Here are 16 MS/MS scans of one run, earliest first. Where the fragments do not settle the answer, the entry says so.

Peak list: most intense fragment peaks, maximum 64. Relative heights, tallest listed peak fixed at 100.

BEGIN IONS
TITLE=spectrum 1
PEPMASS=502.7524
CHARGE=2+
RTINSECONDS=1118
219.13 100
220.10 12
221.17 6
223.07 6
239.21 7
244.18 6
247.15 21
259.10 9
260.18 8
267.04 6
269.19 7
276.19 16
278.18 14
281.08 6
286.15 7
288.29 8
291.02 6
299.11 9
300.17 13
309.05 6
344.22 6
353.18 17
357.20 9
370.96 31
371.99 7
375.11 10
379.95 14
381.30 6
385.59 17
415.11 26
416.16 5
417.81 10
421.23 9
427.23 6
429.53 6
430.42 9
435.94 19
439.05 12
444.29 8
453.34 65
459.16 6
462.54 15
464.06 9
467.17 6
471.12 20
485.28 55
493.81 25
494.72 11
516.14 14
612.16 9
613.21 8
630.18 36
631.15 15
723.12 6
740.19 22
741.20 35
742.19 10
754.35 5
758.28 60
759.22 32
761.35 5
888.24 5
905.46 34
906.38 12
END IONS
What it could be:
1. VFQNTHMK (99%)
Bonds covered: 6 of 7 | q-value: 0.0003 | From protein: ComE operon protein 4 (comER, P39696) | Protein positions: 252-259
Marked peaks:
  219.13 a2
  247.15 b2
  278.18 y2
  357.20 b3-H2O
  375.11 b3
  379.95 y6++
  415.11 y3
  416.16 y3 iso1
  453.34 y7++
  471.12 b4-H2O
  493.81 precursor-H2O++
  516.14 y4
  612.16 y5-H2O
  630.18 y5
  631.15 y5 iso1
  740.19 y6-H2O
  758.28 y6
  759.22 y6 iso1
  888.24 y7-NH3
  905.46 y7
  906.38 y7 iso1

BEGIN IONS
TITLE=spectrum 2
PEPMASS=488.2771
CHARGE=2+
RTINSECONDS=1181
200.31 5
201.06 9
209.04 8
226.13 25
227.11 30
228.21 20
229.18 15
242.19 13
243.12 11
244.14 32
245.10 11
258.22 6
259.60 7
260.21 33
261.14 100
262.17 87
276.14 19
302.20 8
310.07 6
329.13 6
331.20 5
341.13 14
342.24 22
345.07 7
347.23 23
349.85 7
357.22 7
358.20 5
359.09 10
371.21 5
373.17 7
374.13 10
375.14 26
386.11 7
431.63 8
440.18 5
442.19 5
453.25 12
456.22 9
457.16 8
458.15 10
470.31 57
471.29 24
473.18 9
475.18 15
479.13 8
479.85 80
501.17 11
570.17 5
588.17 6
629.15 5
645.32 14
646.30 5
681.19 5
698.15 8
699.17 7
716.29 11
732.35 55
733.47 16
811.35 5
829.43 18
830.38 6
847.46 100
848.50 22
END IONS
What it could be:
1. KDSGIQSLK (99%)
Bonds covered: 7 of 8 | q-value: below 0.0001 | From protein: Arginine-binding extracellular protein ArtP (artP, P54535) | Protein positions: 125-133
Marked peaks:
  226.13 b2-H2O
  227.11 b2-NH3
  242.19 y2-H2O
  244.14 b2
  260.21 y2
  329.13 y3-H2O
  331.20 b3
  347.23 y3
  371.21 b4-NH3
  475.18 y4
  479.13 precursor-H2O++
  501.17 b5
  645.32 y6
  646.30 y6 iso1
  716.29 b7
  732.35 y7
  733.47 y7 iso1
  811.35 b8-H2O
  829.43 b8
  847.46 y8
  848.50 y8 iso1

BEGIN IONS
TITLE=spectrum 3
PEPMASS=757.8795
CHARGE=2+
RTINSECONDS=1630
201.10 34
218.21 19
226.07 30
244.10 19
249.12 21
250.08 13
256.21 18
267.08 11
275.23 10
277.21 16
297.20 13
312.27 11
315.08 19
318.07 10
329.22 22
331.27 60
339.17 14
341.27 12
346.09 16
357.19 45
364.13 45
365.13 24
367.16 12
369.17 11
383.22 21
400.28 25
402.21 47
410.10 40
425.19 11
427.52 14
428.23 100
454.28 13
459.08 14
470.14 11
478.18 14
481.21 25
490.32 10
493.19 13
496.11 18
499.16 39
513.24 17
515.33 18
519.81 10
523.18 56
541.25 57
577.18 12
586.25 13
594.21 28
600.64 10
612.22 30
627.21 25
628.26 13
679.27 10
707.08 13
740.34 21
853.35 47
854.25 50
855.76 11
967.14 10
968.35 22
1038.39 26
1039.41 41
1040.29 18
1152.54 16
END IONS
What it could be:
1. EAYIANPEHETLK (90%)
Bonds covered: 6 of 12 | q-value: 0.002 | From protein: L-lysine 2,3-aminomutase (kamA, O34676) | Protein positions: 428-440
Marked peaks:
  201.10 b2
  346.09 b3-H2O
  364.13 b3
  459.08 b4-H2O
  490.32 y4
  519.81 y9++
  627.21 y5
  628.26 y5 iso1
  853.35 y7
  1038.39 y9

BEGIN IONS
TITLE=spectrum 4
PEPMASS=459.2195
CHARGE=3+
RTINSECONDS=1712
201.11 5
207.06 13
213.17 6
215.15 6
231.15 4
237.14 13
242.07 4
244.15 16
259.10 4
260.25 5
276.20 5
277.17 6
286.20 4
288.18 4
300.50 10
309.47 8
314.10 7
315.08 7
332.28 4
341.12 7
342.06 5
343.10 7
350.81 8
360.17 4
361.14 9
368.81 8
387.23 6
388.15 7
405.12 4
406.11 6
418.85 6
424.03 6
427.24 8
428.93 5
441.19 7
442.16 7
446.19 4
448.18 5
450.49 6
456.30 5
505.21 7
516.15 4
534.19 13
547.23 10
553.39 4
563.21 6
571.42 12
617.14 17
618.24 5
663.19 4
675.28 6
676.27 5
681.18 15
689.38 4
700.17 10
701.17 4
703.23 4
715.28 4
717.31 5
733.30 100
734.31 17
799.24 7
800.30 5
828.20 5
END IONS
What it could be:
1. AYDQVVHDIC[Carbamidomethyl]R (90%)
Bonds covered: 5 of 10 | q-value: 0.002 | From protein: 1-deoxy-D-xylulose-5-phosphate synthase (dxs, P54523) | Protein positions: 396-406
Marked peaks:
  207.06 a2
  300.50 y7+++
  448.18 y3
  563.21 y4
  571.42 y9++
  700.17 y5
  701.17 y5 iso1

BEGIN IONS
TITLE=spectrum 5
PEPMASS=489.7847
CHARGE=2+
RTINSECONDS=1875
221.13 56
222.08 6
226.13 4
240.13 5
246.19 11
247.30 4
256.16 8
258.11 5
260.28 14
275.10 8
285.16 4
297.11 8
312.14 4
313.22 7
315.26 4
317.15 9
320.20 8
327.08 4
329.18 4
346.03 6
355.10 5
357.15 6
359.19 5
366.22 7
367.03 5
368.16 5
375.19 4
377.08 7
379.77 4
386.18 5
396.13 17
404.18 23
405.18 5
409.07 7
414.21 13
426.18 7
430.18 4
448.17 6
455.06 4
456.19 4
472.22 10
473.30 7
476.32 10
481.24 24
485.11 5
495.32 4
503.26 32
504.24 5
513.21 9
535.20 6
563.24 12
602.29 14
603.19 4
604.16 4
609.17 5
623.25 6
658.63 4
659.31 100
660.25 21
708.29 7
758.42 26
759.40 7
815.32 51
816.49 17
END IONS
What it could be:
1. YGVGVVSAVK (99%)
Bonds covered: 8 of 9 | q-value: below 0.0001 | From protein: Uncharacterized protein YbfG (ybfG, O31447) | Protein positions: 245-254
Marked peaks:
  221.13 b2
  246.19 y2
  317.15 y3
  320.20 b3
  359.19 b4-H2O
  377.08 b4
  386.18 y4-H2O
  404.18 y4
  405.18 y4 iso1
  448.17 a5
  476.32 b5
  503.26 y5
  504.24 y5 iso1
  602.29 y6
  603.19 y6 iso1
  659.31 y7
  660.25 y7 iso1
  758.42 y8
  759.40 y8 iso1
  815.32 y9
  816.49 y9 iso1

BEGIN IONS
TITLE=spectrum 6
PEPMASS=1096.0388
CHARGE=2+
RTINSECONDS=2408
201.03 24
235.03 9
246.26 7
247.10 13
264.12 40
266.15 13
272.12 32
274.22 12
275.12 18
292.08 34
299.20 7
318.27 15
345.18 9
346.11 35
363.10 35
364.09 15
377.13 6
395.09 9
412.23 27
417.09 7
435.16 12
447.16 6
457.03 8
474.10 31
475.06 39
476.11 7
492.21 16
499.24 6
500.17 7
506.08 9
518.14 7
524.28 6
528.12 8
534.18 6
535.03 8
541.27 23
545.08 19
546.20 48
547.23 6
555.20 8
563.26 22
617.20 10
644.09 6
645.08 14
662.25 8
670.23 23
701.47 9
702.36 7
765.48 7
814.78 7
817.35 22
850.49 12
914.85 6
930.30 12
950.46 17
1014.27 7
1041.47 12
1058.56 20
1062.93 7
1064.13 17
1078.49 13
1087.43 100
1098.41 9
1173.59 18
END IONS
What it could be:
1. QYAEAVGLDADQLFEEHKK (99%)
Bonds covered: 11 of 18 | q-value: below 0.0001
Marked peaks:
  264.12 a2
  274.22 b2-H2O
  275.12 y2 or b2-NH3
  292.08 b2
  345.18 b3-H2O
  346.11 b3-NH3
  363.10 b3
  412.23 y3
  474.10 b4-H2O
  475.06 b4-NH3
  476.11 b4-NH3 iso1
  492.21 b4
  524.28 y4-NH3
  541.27 y4
  546.20 b5-NH3
  547.23 b5-NH3 iso1
  563.26 b5
  662.25 b6
  670.23 y5
  765.48 y13++
  814.78 y14++
  817.35 y6
  850.49 y15++
  914.85 y16++
  930.30 b9-NH3 or y7
  950.46 y17++
  1041.47 y8-NH3
  1058.56 y8
  1087.43 precursor-H2O++
  1173.59 y9

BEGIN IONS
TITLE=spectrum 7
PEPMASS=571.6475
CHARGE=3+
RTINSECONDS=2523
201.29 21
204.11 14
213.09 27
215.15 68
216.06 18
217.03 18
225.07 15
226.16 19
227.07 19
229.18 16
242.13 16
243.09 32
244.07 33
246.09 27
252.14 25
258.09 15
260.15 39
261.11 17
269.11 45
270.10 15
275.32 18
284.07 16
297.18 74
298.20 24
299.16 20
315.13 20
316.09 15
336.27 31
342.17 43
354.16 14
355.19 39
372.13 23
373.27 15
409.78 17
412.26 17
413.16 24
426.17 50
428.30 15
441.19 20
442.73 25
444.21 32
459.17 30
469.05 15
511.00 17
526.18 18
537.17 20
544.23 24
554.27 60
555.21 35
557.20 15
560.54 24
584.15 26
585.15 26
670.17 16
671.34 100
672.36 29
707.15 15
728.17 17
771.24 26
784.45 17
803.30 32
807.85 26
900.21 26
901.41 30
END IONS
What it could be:
1. VC[Carbamidomethyl]IGKIEELPEQLGK (90%)
Bonds covered: 3 of 14 | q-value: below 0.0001 | From protein: Assimilatory nitrite reductase [NAD(P)H] small subunit (nasE, P42436) | Protein positions: 9-23
Marked peaks:
  204.11 y2
  242.13 b2-H2O
  260.15 b2
  336.27 b6++ or y6++
  355.19 b3-H2O
  412.26 b4-H2O
  671.34 y6 or b6
  784.45 y7

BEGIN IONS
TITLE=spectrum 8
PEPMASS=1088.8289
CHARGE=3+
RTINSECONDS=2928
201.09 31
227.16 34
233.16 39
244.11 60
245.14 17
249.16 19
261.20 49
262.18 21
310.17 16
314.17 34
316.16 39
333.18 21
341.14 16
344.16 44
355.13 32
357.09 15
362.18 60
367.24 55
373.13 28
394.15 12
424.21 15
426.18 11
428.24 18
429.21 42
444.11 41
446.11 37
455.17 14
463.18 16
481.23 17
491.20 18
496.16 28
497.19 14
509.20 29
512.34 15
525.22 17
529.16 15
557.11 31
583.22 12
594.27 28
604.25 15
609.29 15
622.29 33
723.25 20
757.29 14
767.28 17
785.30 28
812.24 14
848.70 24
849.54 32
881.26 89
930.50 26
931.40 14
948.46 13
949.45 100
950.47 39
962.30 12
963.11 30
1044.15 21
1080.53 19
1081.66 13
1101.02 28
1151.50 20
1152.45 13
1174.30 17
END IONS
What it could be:
1. IAEDQPYTFLYYPNNHM[Oxidation]AMPENLEGYK (98%)
Bonds covered: 15 of 26 | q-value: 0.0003 | From protein: Oligopeptide-binding protein AppA (appA, P42061) | Protein positions: 500-526
Marked peaks:
  310.17 y2
  314.17 b3
  362.18 y6++
  367.24 y3
  429.21 b4
  496.16 y4
  557.11 b5
  609.29 y5
  723.25 y6
  849.54 b14-H2O++
  881.26 y15++
  949.45 y8
  950.47 y8 iso1
  962.30 y16++
  1044.15 y17++
  1080.53 y9
  1081.66 y9 iso1
  1151.50 y10
  1152.45 y10 iso1
  1174.30 y19++

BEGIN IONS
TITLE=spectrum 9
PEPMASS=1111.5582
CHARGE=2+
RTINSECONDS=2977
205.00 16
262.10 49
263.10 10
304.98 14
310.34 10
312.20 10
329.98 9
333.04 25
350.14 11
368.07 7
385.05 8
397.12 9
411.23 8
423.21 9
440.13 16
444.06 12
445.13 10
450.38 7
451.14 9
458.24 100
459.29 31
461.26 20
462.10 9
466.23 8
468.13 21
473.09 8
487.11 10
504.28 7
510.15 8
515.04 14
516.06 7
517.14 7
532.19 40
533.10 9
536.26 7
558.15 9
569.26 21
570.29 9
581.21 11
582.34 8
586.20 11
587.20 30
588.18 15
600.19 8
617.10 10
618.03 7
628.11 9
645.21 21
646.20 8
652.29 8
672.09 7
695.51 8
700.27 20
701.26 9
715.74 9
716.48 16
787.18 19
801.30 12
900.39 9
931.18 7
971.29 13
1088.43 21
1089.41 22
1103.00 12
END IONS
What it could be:
1. M[Oxidation]GGAQAIAALAYGTETIEPVDK (99%)
Bonds covered: 12 of 21 | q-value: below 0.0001 | From protein: Histidinol dehydrogenase (hisD, O34651) | Protein positions: 181-202
Marked peaks:
  205.00 b2
  262.10 y2
  304.98 a4
  333.04 b4
  440.13 y4-H2O
  444.06 b5-NH3
  458.24 y4
  459.29 y4 iso1
  504.28 a6
  515.04 b6-NH3
  532.19 b6
  533.10 b6 iso1
  569.26 y5-H2O
  570.29 y5-H2O iso1
  587.20 y5
  588.18 y5 iso1
  628.11 b7-NH3
  645.21 b7
  646.20 b7 iso1
  700.27 y6
  701.26 y6 iso1
  787.18 b9
  801.30 y7
  900.39 b10
  1088.43 y10

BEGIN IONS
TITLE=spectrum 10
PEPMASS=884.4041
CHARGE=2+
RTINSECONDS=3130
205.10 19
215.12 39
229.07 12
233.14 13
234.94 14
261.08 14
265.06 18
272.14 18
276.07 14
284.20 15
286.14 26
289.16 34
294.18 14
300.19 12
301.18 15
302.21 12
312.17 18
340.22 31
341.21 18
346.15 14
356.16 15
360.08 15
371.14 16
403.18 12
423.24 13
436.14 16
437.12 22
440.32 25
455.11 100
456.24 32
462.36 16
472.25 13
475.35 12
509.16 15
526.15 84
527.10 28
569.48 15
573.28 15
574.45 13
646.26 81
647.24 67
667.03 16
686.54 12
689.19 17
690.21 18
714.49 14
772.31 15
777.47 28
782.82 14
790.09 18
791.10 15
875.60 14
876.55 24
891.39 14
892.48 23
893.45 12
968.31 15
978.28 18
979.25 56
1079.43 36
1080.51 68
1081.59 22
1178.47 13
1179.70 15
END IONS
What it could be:
1. [Gln->pyro-Glu]-QEVDAYTSNMPLFNR (99%)
Bonds covered: 10 of 14 | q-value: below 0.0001 | From protein: Uncharacterized protein YqjN (yqjN, P54551) | Protein positions: 466-480
Marked peaks:
  272.14 y2-NH3
  289.16 y2
  312.17 a3
  340.22 b3
  436.14 y3
  437.12 b4-H2O
  455.11 b4
  456.24 b4 iso1
  509.16 b5-NH3
  526.15 b5
  527.10 b5 iso1
  646.26 y5
  689.19 b6
  772.31 b7-H2O
  777.47 y6
  790.09 b7
  875.60 precursor-H2O++
  891.39 y7
  978.28 y8
  1079.43 y9

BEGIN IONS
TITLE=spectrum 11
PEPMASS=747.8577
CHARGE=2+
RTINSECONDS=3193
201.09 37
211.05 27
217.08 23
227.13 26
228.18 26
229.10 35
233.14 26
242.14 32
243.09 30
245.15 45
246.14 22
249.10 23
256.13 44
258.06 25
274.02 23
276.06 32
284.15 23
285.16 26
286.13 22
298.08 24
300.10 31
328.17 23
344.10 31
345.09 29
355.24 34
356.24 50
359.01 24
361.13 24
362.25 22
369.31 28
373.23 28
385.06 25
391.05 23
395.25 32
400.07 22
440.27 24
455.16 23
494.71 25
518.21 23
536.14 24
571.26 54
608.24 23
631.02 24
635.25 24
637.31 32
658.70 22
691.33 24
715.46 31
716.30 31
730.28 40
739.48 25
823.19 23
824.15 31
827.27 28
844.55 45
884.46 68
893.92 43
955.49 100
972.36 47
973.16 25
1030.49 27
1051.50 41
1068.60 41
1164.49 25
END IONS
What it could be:
1. M[Oxidation]PSLNLADFEWR (90%)
Bonds covered: 4 of 11 | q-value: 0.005 | From protein: Biotin biosynthesis cytochrome P450 (bioI, P53554) | Protein positions: 366-377
Marked peaks:
  217.08 a2
  227.13 b2-H2O
  245.15 b2
  361.13 y2
  637.31 y4
  823.19 y6

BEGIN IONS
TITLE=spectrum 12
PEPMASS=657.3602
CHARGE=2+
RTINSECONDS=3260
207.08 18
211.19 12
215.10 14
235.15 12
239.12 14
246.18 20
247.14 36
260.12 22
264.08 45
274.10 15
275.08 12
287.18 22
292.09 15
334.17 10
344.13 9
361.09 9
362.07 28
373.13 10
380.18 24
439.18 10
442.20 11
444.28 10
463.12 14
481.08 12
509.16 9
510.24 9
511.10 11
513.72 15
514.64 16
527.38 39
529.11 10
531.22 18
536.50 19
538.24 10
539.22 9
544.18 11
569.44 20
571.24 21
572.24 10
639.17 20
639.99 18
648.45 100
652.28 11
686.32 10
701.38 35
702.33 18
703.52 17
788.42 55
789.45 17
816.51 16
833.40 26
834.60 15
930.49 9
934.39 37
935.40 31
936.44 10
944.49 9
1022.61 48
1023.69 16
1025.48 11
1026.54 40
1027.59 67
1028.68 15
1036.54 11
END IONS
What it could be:
1. QYSFSGLSALLK (99%)
Bonds covered: 7 of 11 | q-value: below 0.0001 | From protein: Polyketide synthase PksN (pksN, O31782) | Protein positions: 3598-3609
Marked peaks:
  260.12 y2
  264.08 a2
  274.10 b2-H2O
  292.09 b2
  361.09 b3-H2O
  362.07 b3-NH3
  373.13 y3
  444.28 y4
  509.16 b4-NH3
  531.22 y5
  648.45 precursor-H2O++
  652.28 b6-H2O
  701.38 y7
  702.33 y7 iso1
  788.42 y8
  789.45 y8 iso1
  1022.61 y10
  1023.69 y10 iso1
  1036.54 b10-H2O

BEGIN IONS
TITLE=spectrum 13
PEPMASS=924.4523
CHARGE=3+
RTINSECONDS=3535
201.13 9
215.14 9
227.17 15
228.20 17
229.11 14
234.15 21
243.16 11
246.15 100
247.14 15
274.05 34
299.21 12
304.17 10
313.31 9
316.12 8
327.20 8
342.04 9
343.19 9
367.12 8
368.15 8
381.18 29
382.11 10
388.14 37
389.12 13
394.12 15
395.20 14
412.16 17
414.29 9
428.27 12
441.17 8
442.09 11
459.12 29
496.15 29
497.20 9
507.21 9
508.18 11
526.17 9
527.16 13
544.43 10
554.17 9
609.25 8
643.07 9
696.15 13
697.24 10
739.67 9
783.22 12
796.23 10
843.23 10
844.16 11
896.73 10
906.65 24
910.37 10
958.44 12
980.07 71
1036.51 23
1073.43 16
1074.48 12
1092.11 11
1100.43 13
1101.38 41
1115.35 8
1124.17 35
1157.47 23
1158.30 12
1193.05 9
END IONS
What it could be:
1. C[Carbamidomethyl]LNALEIPNRGELAFDDFSIDFSK (99%)
Bonds covered: 12 of 23 | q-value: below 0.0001 | From protein: L-cystine import ATP-binding protein TcyC (tcyC, P39456) | Protein positions: 46-69
Marked peaks:
  234.15 y2
  246.15 a2
  274.05 b2
  381.18 y3
  382.11 y3 iso1
  388.14 b3
  389.12 b3 iso1
  441.17 b4-H2O
  442.09 b4-NH3
  459.12 b4
  496.15 y4
  497.20 y4 iso1
  554.17 b5-H2O
  609.25 y5
  696.15 y6
  843.23 y7
  958.44 y8
  1073.43 y9
  1074.48 y9 iso1
  1100.43 y19++
  1157.47 y20++
  1193.05 y21++

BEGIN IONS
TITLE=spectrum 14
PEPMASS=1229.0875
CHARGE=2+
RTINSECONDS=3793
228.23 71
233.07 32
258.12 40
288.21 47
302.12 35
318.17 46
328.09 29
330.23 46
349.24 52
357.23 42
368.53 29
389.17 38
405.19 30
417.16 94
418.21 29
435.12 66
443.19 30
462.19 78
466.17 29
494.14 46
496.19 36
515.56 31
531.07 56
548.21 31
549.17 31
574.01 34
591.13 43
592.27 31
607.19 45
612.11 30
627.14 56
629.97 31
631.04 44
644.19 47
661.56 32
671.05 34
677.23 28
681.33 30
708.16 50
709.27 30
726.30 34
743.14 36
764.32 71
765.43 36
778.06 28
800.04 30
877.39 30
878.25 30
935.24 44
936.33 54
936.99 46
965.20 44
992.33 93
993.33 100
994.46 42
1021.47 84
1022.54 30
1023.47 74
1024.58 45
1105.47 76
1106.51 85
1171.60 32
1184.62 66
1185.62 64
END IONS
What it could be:
1. LNWDDVDGTAADYGSLSELFIR (98%)
Bonds covered: 11 of 21 | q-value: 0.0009 | From protein: Phosphatidylserine decarboxylase proenzyme (psd, P39822) | Protein positions: 48-69
Marked peaks:
  228.23 b2
  288.21 y2
  417.16 y3-H2O
  435.12 y3
  548.21 y4
  644.19 b5
  677.23 y5
  743.14 b6
  764.32 y6
  765.43 y6 iso1
  877.39 y7
  1021.47 y9
  1022.54 y9 iso1
  1184.62 y10

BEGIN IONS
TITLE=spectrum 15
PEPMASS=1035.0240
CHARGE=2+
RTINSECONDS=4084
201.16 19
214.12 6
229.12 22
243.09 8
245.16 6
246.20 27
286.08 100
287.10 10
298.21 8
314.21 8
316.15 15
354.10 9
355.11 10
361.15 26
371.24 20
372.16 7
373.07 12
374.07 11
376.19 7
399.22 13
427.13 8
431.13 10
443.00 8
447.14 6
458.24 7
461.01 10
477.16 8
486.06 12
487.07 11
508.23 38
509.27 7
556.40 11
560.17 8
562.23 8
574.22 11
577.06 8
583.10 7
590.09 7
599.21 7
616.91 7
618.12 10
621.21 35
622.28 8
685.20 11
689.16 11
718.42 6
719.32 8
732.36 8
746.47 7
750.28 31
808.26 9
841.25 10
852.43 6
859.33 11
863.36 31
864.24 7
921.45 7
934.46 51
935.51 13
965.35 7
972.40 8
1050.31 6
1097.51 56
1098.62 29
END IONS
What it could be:
1. GIDLSDEELYALELFDVK (99%)
Bonds covered: 12 of 17 | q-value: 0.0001 | From protein: Plipastatin synthase subunit B (ppsB, P39846) | Protein positions: 2159-2176
Marked peaks:
  229.12 y2-NH3
  246.20 y2
  286.08 b3
  361.15 y3
  371.24 a4
  399.22 b4
  458.24 a5
  486.06 b5
  508.23 y4
  509.27 y4 iso1
  583.10 b6-H2O
  621.21 y5
  622.28 y5 iso1
  732.36 y6-H2O
  750.28 y6
  841.25 b8-H2O
  859.33 b8
  863.36 y7
  864.24 y7 iso1
  934.46 y8
  935.51 y8 iso1
  972.40 b9
  1097.51 y9
  1098.62 y9 iso1

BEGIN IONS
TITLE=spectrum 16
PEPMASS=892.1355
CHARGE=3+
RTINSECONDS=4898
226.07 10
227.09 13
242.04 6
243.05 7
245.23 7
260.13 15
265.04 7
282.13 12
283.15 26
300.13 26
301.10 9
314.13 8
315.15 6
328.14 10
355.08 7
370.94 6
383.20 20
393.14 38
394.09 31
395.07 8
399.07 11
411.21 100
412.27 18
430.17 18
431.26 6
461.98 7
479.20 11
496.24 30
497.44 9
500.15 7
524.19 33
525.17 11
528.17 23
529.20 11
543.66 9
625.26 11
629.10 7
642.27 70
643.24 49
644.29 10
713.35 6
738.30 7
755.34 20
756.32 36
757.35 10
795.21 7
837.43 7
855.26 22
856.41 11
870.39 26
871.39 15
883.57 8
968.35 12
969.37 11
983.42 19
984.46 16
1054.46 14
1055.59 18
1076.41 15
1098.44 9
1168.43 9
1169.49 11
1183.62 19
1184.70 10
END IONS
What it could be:
1. [Gln->pyro-Glu]-QNGQIPETAEDLVIEAIDIPDGLLK (50%)
2. [Gln->pyro-Glu]-QNGQIPETAEDLVIEAIDLPDGLLK (50%)
The sequence fits with Ile and with Leu.
Marked peaks (top candidate):
  226.07 b2
  242.04 y2-H2O
  243.05 y2-NH3
  260.13 y2
  265.04 b3-H2O
  283.15 b3
  355.08 y3-H2O
  393.14 b4-H2O
  411.21 b4
  412.27 b4 iso1
  430.17 y4
  431.26 y4 iso1
  524.19 b5
  525.17 b5 iso1
  528.17 y5-NH3 or y10++
  625.26 y6-NH3
  642.27 y6
  738.30 y7-NH3
  755.34 y7
  837.43 b16-H2O++
  870.39 y8
  871.39 y8 iso1
  983.42 y9
  1054.46 y10
  1076.41 y20++
  1183.62 y11
  1184.70 y11 iso1

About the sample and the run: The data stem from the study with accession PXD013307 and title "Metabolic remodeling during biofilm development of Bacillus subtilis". Biological source: Bacillus subtilis subsp. subtilis NCIB 3610 = ATCC 6051 = DSM 10. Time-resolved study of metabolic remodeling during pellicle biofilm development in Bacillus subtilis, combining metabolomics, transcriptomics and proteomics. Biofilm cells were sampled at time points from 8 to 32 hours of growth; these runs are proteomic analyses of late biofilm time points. Recorded for this sample: strain: NCIB 3610; material: pellicle biofilm cells; time: 28 h. The protein sample was treated with trypsin for digestion. Fragment ions were generated by HCD. The fragment scans are low resolution (about ±0.5 m/z).